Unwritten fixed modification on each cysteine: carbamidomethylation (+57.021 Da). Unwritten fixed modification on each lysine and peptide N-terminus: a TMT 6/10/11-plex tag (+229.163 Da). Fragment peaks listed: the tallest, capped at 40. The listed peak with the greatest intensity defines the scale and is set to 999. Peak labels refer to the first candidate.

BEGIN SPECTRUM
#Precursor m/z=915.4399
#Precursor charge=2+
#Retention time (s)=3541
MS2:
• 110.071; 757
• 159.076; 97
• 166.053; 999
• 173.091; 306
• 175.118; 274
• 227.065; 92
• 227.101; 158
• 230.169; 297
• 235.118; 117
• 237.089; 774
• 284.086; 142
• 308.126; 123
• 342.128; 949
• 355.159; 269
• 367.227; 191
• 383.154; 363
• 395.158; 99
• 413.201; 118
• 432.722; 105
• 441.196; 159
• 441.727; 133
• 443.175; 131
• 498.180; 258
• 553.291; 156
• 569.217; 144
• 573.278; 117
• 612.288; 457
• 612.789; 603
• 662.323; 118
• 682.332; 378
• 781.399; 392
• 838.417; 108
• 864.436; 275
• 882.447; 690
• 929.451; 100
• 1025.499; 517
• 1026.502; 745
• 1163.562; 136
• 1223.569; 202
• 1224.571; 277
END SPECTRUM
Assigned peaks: immonium H 110.071, int. SA 159.076, y1 166.053, y2-64 173.091, int. PE 227.101, whole tag 230.169, y2 237.089, y3 308.126, int. PED 342.128, b1 367.227, y4 395.158, int. PEDV 441.196, int. TPED 443.175, b3 553.291, b9(2+) 612.288, b9(2+) iso1 612.789, b4 682.332, b5 781.399, b6-18 864.436, b6 882.447, b9 1223.569, b9 iso1 1224.571
Possible peptides:
  HGEEVTPEDVLSAAM(ox): firm
PTMs: oxidation on M15 | Cleavages seen: 10 of 14 | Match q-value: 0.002 | Measured neutral mass: 1828.865 Da | Termini: one end was not made by the enzyme

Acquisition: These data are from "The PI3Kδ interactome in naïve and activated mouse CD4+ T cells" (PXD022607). Sample species: Mus musculus. The peptides result from digestion with trypsin. How were the spectra acquired? On Q Exactive Plus, using HCD.